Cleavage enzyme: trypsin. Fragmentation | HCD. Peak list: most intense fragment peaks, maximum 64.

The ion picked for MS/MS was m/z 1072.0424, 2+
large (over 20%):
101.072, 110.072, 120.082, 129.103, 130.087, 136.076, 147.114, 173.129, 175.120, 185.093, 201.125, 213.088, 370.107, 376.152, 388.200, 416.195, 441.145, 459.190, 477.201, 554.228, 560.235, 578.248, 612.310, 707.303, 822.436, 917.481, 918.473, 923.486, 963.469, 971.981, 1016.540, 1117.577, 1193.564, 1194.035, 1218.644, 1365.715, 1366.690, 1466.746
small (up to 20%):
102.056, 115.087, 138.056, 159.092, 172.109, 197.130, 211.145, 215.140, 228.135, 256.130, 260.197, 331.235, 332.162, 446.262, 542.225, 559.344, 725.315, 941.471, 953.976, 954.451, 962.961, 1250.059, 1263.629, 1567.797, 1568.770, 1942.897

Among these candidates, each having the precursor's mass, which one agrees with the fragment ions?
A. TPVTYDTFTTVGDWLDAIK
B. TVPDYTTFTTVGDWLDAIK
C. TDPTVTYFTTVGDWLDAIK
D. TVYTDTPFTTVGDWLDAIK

B, TVPDYTTFTTVGDWLDAIK. In terms of matched b and y ions, the counts are 11 for A, 14 for B, 10 for C and 12 for D.

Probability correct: 0.99
Identified fragments:
120.08: immonium F
129.10: y1-H2O
130.09: y1-NH3
136.08: immonium Y
147.11: y1
159.09: immonium W
173.13: a2
185.09: internal-PD-CO
197.13: internal-VP
201.13: b2
213.09: internal-PD
260.20: y2
331.24: y3
376.15: internal-PDY
446.26: y4
477.20: internal-PDYT
559.34: y5
578.25: internal-PDYTT
725.32: internal-PDYTTF
917.48: y8
962.96: y17-H2O^2+
963.47: y17-NH3^2+
971.98: y17^2+
1016.54: y9
1117.58: y10
1218.64: y11
1365.72: y12
1466.75: y13
1567.80: y14